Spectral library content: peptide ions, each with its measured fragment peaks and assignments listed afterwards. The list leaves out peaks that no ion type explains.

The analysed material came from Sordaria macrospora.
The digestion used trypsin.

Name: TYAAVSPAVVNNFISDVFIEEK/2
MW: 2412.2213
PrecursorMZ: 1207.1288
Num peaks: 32
169.10 12 internal PA
237.12 34 a2
242.15 7 internal AAV
258.14 28 y2-H2O
265.12 33 b2
268.17 11 internal PAV
276.15 8 y2
306.14 9 internal YAA
318.15 10 b3-H2O
336.15 95 b3
355.20 13 internal AVSP
379.20 8 a4
387.19 21 y3-H2O
389.18 27 b4-H2O
405.20 18 y3
407.19 100 b4
488.25 10 b5-H2O
506.26 10 b5
518.28 18 y4
575.29 8 b6-H2O
593.29 10 b6
665.35 52 y5
764.41 16 y6
879.43 8 y7
966.46 35 y8
1079.55 27 y9
1226.61 14 y10
1227.63 16 y10 M+1
1454.70 36 y12
1553.76 41 y13
1820.91 46 y16
1907.99 76 y17
ID confidence: strong

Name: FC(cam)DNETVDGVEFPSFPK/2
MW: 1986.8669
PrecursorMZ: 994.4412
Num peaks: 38
147.11 5 y1
226.16 6 y2-H2O
230.08 2 internal DN
244.09 3 internal NE
244.17 48 y2
276.06 10 internal C(cam)D
280.11 9 a2
308.11 32 b2
314.15 5 internal FPS-H2O
332.16 2 internal FPS
359.12 7 internal DNE
390.11 8 internal C(cam)DN
391.23 11 y3
423.13 16 b3
460.17 2 internal DNET
478.27 6 y4
519.15 14 internal C(cam)DNE
537.17 8 b4
557.30 2 y5-H2O
575.32 100 y5
649.19 5 b5-NH3
666.22 19 b5
722.38 34 y6
749.25 3 b6-H2O
750.24 6 b6-NH3
767.26 4 b6
833.42 2 y7-H2O
848.33 5 b7-H2O
851.43 29 y7
950.50 4 y8
1007.52 41 y9
1105.53 3 y10-NH3
1122.54 71 y10
1221.62 30 y11
1322.66 43 y12
1434.67 3 y13-NH3
1451.70 7 y13
1680.77 8 y15
ID confidence: very strong

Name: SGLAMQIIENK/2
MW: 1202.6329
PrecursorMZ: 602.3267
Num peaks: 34
84.04 6 E-H2O immonium
84.08 9 K-NH3 immonium
86.10 100 L/I immonium
101.07 5 Q immonium
104.05 4 M immonium
129.10 21 y1-H2O
130.09 5 y1-NH3
145.06 3 b2
147.11 11 y1
171.11 5 internal GL
185.13 3 internal LA
214.16 2 internal QI-CO
215.14 11 internal IE-CO
242.15 6 internal QI
243.13 2 internal IE
258.14 40 b3
260.11 10 internal MQ
261.16 21 y2
301.19 3 a4
311.17 3 b4-H2O
329.18 15 b4
331.14 10 internal AMQ
372.19 19 y3-H2O
390.20 16 y3
444.23 8 internal LAMQ
460.22 3 b5
503.28 25 y4
616.37 18 y5
701.36 2 b7
726.41 3 y6-H2O
727.40 12 y6-NH3
744.42 17 y6
875.46 33 y7
946.50 35 y8
ID confidence: very strong

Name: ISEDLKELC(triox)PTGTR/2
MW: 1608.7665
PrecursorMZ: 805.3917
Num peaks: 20
175.12 11 y1
201.12 4 b2
276.17 10 y2
332.11 4 internal SED
333.19 24 y3
434.24 3 y4
445.20 12 b4
454.20 5 y8-NH3(2+)
513.28 12 y5-H2O
514.27 3 y5-NH3
531.29 100 y5
558.28 5 b5
664.28 5 y6-H2O
682.28 8 y6
796.39 5 precursor-H2O(2+)
797.41 5 b7-H2O
815.41 11 b7
928.49 28 b8
1052.51 6 y9
1165.58 2 y10
ID confidence: strong